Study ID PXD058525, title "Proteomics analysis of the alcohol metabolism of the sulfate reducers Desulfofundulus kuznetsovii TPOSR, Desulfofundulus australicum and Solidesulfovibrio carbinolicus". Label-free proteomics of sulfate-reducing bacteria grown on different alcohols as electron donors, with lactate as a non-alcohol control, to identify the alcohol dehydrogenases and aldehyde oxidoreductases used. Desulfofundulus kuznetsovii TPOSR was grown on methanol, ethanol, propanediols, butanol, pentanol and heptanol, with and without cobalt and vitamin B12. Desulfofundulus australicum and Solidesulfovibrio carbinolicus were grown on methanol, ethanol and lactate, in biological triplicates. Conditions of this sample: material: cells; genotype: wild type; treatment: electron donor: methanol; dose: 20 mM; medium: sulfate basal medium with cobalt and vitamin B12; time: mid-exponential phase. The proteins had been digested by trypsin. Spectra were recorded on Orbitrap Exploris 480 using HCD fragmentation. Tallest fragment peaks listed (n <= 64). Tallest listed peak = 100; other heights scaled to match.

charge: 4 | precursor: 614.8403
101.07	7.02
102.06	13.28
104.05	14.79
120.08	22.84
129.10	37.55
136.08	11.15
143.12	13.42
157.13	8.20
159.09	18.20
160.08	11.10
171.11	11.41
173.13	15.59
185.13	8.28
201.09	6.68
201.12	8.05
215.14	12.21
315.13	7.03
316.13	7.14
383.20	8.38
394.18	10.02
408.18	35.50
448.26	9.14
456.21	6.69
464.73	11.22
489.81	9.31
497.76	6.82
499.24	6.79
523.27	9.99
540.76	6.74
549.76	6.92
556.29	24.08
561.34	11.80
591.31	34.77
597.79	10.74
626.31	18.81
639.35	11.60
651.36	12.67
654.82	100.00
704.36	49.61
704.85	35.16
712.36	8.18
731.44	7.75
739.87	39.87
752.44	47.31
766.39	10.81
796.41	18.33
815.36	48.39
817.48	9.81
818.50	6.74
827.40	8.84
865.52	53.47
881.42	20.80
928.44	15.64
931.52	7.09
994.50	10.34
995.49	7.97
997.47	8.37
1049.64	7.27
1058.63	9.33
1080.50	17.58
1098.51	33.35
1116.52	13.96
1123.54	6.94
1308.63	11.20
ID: AGIKPGDLILAVGGAELDDKGQYR
ID confidence: confident, 99%
PTMs: none | Formula: C108H178N30O35 | Calculated mass: 2455.3071 Da | Precursor error: +10.2 ppm | Bonds covered: 14 of 23 | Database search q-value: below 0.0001 | Observed mass: 2455.332 Da | Order not fixed by the main ion series: A1-D7, G21-R24
Peak assignments:
101.07	7.02 (a2)
102.06	13.28 (imm E)
104.05	14.79 (unknown)
120.08	22.84 (unknown)
129.10	37.55 (unknown)
136.08	11.15 (imm Y)
143.12	13.42 (int GI-CO)
157.13	8.20 (int LA-CO)
159.09	18.20 (unknown)
160.08	11.10 (unknown)
171.11	11.41 (int GI)
173.13	15.59 (unknown)
185.13	8.28 (int LA)
201.09	6.68 (int AE)
201.12	8.05 (unknown)
215.14	12.21 (unknown)
315.13	7.03 (int GGAE)
316.13	7.14 (unknown)
383.20	8.38 (int PGDL)
394.18	10.02 (unknown)
408.18	35.50 (unknown)
448.26	9.14 (unknown)
456.21	6.69 (unknown)
464.73	11.22 (unknown)
489.81	9.31 (b10++)
497.76	6.82 (y8++)
499.24	6.79 (unknown)
523.27	9.99 (y4)
540.76	6.74 (unknown)
549.76	6.92 (unknown)
556.29	24.08 (unknown)
561.34	11.80 (unknown)
591.31	34.77 (unknown)
597.79	10.74 (y10++)
626.31	18.81 (y11++)
639.35	11.60 (b7)
651.36	12.67 (y5)
654.82	100.00 (y12++)
704.36	49.61 (y13++)
704.85	35.16 (unknown)
712.36	8.18 (unknown)
731.44	7.75 (unknown)
739.87	39.87 (y14++)
752.44	47.31 (b8)
766.39	10.81 (y6)
796.41	18.33 (y15++)
815.36	48.39 (unknown)
817.48	9.81 (unknown)
818.50	6.74 (unknown)
827.40	8.84 (unknown)
865.52	53.47 (b9)
881.42	20.80 (y7)
928.44	15.64 (unknown)
931.52	7.09 (unknown)
994.50	10.34 (y8)
995.49	7.97 (unknown)
997.47	8.37 (unknown)
1049.64	7.27 (b11)
1058.63	9.33 (unknown)
1080.50	17.58 (unknown)
1098.51	33.35 (unknown)
1116.52	13.96 (unknown)
1123.54	6.94 (y9)
1308.63	11.20 (y12)